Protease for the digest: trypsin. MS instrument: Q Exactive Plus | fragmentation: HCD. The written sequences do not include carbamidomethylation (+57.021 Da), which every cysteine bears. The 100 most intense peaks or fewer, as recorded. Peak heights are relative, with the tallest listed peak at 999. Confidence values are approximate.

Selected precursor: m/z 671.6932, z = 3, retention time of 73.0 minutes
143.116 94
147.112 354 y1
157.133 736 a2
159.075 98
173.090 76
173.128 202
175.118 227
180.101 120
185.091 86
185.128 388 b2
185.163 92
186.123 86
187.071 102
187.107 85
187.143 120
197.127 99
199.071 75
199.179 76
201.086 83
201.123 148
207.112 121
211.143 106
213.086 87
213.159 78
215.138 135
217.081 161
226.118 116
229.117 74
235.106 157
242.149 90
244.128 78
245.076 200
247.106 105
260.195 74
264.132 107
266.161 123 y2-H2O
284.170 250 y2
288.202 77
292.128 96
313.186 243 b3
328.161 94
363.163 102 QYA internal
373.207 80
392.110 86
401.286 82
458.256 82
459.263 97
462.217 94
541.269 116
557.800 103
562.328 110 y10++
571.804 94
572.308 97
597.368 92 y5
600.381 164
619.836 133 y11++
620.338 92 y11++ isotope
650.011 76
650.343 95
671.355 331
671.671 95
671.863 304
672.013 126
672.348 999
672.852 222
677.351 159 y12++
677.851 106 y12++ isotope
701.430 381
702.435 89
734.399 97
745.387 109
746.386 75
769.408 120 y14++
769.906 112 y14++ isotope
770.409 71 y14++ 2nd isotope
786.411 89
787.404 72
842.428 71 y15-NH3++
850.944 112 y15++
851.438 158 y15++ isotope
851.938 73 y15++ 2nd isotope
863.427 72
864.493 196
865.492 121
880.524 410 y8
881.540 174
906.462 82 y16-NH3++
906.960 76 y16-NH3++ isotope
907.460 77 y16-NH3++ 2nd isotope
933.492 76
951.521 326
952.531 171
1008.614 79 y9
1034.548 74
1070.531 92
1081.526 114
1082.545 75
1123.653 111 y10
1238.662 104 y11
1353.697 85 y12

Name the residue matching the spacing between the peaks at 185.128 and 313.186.
The residue mass of glutamine (Q) is 128.059, which matches the gap of 128.058.

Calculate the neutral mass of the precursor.
(m/z − 1.00728) × 3 = 2012.058 Da.

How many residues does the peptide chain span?
Peptide length = 18 residues.

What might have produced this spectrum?
AIQYAIDN(+0.98)DKPSVTLVHK
Certainty: 0.99
Alternative assignments: none in contention

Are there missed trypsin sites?
None present.

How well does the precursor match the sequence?
Theory gives m/z 671.6932; the error is then 0.0 ppm.

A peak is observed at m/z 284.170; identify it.
m/z 284.170 = y2; the last 2 residues (HK), charge 1+.

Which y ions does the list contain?
y1, y2, y5, y8, y9, y10, y11, y12, y14 and y15.